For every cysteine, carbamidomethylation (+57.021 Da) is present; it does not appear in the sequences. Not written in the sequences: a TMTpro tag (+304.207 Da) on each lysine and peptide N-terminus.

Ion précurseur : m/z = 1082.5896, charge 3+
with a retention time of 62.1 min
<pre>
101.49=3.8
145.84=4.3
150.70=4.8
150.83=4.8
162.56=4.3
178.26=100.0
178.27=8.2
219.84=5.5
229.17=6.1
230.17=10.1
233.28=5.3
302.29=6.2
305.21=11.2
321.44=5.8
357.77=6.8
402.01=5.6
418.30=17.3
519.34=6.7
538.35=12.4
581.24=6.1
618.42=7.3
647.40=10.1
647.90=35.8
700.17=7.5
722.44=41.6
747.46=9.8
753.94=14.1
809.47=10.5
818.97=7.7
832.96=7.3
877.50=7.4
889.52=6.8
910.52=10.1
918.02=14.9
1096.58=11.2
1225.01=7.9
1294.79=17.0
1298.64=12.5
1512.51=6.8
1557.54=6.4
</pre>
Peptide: ITVEKDPDSALGISDGETSPSSK - 99%
Formula: C121[13C]21H236N28[15N]6O50; Precursor mass error: -0.8 ppm; Bonds covered: 15 of 22; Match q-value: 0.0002; Residues the ladder does not order: K5-D6, P7-D8, S9-A10, S14-D15, G16-E17, P20-S21, S22-K23
Assigned peaks: 722.44 -> y(4), 647.90 -> b(6)++, 418.30 -> b(1), 1294.79 -> b(6), 918.02 -> b(12)++, 753.94 -> b(8)++, 1298.64 -> y(10), 538.35 -> y(2), 1096.58 -> y(8), 305.21 -> cleaved tag, 809.47 -> y(5), 910.52 -> y(6), 747.46 -> b(4), 832.96 -> b(10)++, 618.42 -> b(3), 889.52 -> b(11)++, 519.34 -> b(2)

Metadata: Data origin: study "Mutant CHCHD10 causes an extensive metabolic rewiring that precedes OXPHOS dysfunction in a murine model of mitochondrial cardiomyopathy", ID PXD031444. Taxon: Mus musculus. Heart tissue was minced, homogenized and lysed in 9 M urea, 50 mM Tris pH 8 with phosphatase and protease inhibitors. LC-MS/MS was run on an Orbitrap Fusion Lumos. The digestion used trypsin. The peptide ions were fragmented by HCD; the mass spectrometer was Orbitrap Fusion Lumos.